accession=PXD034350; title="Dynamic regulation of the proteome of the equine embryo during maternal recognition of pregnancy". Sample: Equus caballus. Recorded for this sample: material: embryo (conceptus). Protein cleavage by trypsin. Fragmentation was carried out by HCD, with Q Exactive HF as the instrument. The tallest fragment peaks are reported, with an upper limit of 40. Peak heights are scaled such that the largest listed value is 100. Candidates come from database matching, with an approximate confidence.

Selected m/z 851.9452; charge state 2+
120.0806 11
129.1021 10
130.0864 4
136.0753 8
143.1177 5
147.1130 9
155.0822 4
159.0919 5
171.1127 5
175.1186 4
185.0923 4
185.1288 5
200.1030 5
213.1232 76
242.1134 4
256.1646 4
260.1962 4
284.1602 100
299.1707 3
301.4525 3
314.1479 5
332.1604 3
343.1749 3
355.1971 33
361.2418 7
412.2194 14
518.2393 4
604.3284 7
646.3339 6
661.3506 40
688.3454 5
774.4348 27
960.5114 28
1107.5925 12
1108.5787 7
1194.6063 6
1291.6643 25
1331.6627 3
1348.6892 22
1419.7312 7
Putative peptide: [Acetyl]-AVAAGPSFWLGNETLK
Estimated confidence: very strong
PTMs: acetylation on the N-terminus
Chemical formula: C79H119N19O23
Calculated mass: 1701.8726 Da
Precursor error: +1.9 ppm
Explained intensity: 95%
Backbone bonds with an ion: 13 of 15
Species: Equus caballus
Precursor neutral mass: 1701.876 Da
Peaks accounted for: y1 at 147.11, y2 at 260.20, y3 at 361.24, y5 at 604.33, y6 at 661.35, y7 at 774.43, y8 at 960.51, y9 at 1107.59, y10 at 1194.61, y11 at 1291.66, y11^2+ at 646.33, y12 at 1348.69, y13 at 1419.73, b2 at 213.12, b3 at 284.16, b4 at 355.20, b5 at 412.22, y1-H2O at 129.10, y1-NH3 at 130.09, y12-NH3 at 1331.66, a2 at 185.13, a3 at 256.16, VA-CO internal at 143.12, GP internal at 155.08, VA internal at 171.11, PS internal at 185.09, AAG internal at 200.10, GPS internal at 242.11, VAAG internal at 299.17, PSF-H2O internal at 314.15, PSF internal at 332.16, PSFW internal at 518.24, PSFWLG internal at 688.35, imm(F) at 120.08, imm(W) at 159.09